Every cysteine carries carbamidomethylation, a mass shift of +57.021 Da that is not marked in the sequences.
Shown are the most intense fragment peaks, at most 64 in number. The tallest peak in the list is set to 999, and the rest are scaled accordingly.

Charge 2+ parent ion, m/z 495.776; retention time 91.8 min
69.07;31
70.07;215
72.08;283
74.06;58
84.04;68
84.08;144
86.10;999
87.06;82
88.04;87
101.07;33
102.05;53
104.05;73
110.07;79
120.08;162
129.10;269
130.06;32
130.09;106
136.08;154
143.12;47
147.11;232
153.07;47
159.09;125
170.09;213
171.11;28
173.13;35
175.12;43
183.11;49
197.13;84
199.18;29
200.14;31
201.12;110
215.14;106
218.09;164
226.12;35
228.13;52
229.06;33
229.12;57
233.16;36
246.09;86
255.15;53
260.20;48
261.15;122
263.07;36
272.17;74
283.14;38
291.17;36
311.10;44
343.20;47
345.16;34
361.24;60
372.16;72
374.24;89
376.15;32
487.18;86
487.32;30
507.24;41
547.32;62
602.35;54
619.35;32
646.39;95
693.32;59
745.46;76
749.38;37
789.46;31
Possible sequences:
- NMVVWTIK (0.99)
PTMs: none
Formula: C46H75N11O11S
Monoisotopic mass: 989.5368 Da
Share of listed intensity explained: 54%
Backbone bonds with an ion: 6 of 7
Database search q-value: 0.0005
Observed mass: 989.537 Da
Peak assignments:
y1	147.11
y2	260.20
y3	361.24
y4	547.32
y5	646.39
y6	745.46
b2	246.09
b3	345.16
y1-H2O	129.10
y1-NH3	130.09
b2-NH3	229.06
a1	87.06
a2	218.09
internal TI-H2O	197.13
internal TI	215.14
imm. V	72.08
imm. T	74.06
imm. K-NH3	84.08
imm. L/I	86.10
imm. M	104.05
imm. W	159.09

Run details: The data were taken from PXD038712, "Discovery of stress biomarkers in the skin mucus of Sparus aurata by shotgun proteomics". organism=Sparus aurata. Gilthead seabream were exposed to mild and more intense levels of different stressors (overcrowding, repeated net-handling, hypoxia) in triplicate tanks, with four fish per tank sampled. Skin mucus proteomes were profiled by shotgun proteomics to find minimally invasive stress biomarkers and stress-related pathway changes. Conditions of this sample: material: skin mucus; treatment: hypoxia. For digestion, trypsin was used. These spectra were measured on Q Exactive.